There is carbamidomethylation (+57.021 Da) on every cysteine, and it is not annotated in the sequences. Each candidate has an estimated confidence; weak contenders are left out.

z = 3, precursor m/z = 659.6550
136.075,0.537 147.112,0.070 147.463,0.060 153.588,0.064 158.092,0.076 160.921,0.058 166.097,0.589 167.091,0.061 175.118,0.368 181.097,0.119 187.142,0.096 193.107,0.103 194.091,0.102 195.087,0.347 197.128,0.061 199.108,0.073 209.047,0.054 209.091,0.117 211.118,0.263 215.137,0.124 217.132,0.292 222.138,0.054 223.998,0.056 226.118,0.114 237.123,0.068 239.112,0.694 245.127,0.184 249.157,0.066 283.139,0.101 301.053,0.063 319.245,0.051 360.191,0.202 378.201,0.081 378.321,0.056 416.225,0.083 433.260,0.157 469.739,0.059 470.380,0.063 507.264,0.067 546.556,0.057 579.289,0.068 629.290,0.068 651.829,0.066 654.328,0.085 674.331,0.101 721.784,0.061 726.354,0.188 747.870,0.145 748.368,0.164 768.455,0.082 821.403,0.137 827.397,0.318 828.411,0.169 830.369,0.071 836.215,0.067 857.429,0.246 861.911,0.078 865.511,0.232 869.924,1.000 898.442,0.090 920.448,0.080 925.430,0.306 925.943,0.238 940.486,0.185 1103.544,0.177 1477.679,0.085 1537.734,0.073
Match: HTPFFNGYRPQFYFR
ID confidence: 99%
Calculated monoisotopic mass: 1975.9482 Da
Intensity explained: 38%
Organism: Nitrospira moscoviensis
Observed mass: 1975.943 Da
Order not fixed by the main ion series: N6-Y8, P10-F14
Fragment assignments: 136.075 = imm. Y | 158.092 = y1-NH3 | 175.118 = y1 | 211.118 = a2 | 239.112 = b2 | 507.264 = y7(2+) | 674.331 = y10(2+) | 747.870 = y11(2+) | 748.368 = y11(2+)+i | 821.403 = y12(2+) | 857.429 = y6 | 869.924 = y13(2+) | 920.448 = y14(2+) | 1477.679 = y11-NH3
Likely also present: LTYLTFYGPSR (2+, m/z 659.34): 215.137 = b2 | 378.201 = b3 | 416.225 = y4 | 579.289 = y5 | 726.354 = y6 | 827.397 = y7 | 940.486 = y8 | 1103.544 = y9

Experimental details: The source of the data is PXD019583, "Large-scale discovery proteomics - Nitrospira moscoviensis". The sample was prepared from Nitrospira moscoviensis. The sample: run type: fraction series; strain: M-1; genome: NZ_CP011801.1; material: cells; medium: NOB mineral salts medium with nitrite; setting: membrane bioreactor, steady state; extract: soluble protein fraction, high pH reversed-phase fractionated; fraction: high pH fraction 8. Cleaved with trypsin. Instrument: Q Exactive.